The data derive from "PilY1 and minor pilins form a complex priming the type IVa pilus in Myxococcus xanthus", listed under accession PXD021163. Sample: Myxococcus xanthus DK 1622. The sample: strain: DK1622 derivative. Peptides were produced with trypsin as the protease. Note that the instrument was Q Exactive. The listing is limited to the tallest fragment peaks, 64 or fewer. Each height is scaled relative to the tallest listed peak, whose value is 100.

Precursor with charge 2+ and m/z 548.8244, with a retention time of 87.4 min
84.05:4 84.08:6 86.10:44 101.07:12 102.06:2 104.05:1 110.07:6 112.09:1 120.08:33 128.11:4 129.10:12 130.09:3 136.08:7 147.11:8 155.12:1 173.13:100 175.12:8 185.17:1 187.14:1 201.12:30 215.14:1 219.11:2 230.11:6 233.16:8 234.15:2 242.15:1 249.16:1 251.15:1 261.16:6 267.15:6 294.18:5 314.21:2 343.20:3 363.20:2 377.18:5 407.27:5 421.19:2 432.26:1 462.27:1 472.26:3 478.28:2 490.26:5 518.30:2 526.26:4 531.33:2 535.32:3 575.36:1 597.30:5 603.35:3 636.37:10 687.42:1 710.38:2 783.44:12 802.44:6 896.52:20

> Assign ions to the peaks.
y1	147.11
y2	294.18
y3	407.27
y4	535.32
y5	636.37
y6	783.44
y7	896.52
b2	201.12
b3	314.21
y1-H2O	129.10
y1-NH3	130.09
y4-NH3	518.30
a2	173.13
int TQ	230.11
int LF-CO	233.16
int QL	242.15
int LF	261.16
int TQL	343.20
int FTQ	377.18
int LFTQ	490.26
immonium Q-NH3	84.05
immonium K-NH3	84.08
immonium L/I	86.10
immonium Q	101.07
immonium F	120.08

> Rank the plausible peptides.
TVLFTQLFK (secure, 99%)